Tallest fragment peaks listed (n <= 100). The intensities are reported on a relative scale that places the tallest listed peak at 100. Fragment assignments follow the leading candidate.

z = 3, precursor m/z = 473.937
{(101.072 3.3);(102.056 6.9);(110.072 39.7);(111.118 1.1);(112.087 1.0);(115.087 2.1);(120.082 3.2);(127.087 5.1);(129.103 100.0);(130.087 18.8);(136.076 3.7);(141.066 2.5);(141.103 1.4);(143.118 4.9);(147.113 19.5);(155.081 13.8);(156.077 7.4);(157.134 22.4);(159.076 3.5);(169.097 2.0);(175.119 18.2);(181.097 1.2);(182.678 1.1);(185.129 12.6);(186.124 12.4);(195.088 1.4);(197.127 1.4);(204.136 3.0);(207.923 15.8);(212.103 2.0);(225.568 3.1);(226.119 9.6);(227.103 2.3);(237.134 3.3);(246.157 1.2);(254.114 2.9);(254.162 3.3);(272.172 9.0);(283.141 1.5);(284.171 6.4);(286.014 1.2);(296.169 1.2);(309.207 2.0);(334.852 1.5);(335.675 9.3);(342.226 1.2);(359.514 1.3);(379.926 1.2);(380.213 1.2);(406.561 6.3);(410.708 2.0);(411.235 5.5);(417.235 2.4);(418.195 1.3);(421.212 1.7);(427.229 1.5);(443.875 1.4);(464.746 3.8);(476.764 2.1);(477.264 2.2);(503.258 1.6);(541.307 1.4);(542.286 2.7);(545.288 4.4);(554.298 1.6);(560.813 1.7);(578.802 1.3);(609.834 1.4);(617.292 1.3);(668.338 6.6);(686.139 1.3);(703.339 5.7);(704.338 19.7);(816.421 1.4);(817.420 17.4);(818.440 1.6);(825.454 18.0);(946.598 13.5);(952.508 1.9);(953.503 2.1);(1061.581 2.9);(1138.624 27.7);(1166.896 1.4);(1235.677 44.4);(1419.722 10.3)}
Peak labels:
147.113 y1
284.171 y2
296.169 y5^2+
825.454 y7
541.307 y10^2+
1138.624 y11
380.213 y11^3+
1235.677 y12
185.129 b2
129.103 y1-18
130.087 y1-17
609.834 y12-17^2+
157.134 a2
226.119 internal APG
283.141 internal PGAG
411.235 internal PGAGK
542.286 internal PHAHV
110.072 imm. H
Ranked matches:
- IAPGAGKPHAHVHK (confidence 99%)
Molecular formula: C64H102N22O15
Intensity explained: 54%
Bond coverage: 7 of 13
From protein: Inositol polyphosphate-5-phosphatase A (Inpp5a, Q7TNC9)
Residues: 394-407
Neutral mass: 1418.789 Da
Residues whose order the peaks leave open: I1-A2, A5-K7, P8-H9, A10-V12

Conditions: Species sampled: Mus musculus. The sample: strain: NOD; material: pancreatic islets. The sample was digested using trypsin. The mass spectrometer was timsTOF. Fragment peaks have been charge-reduced to 1+ wherever their charge could be determined.